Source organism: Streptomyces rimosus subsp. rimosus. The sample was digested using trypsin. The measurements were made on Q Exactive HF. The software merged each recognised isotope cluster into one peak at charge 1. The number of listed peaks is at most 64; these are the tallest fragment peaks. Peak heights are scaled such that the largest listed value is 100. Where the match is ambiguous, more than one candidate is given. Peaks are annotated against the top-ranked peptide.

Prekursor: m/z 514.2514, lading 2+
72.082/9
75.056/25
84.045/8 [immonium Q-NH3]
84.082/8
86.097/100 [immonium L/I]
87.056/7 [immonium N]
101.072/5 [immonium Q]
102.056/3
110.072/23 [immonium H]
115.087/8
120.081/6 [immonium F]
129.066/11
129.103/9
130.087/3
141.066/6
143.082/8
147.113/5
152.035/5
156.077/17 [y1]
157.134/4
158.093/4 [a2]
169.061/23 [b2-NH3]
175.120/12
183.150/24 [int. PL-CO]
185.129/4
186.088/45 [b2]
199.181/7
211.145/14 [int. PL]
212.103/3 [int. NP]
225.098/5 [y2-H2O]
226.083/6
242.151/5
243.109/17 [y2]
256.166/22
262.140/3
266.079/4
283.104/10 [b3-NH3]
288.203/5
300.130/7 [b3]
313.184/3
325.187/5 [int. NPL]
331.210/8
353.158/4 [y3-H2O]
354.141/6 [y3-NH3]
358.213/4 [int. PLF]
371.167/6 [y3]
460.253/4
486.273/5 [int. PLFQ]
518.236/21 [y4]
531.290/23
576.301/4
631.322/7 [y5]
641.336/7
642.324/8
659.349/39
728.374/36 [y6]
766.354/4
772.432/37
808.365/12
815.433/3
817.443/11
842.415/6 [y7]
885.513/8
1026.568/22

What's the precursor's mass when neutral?
Take the m/z, subtract 1.00728, multiply what remains by 2, and you get 1026.488 Da.

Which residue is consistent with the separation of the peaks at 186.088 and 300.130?
Spacing 114.042 -> asparagine (N), residue mass 114.043.

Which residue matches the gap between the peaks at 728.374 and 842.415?
Subtraction gives 114.041, which matches the residue mass of asparagine (N) (114.043).

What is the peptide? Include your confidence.
GQNPLFQSH
Match probability: 99%

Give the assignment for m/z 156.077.
The annotation at m/z 156.077 is y1, which stands for the last residue (H), charge 1+.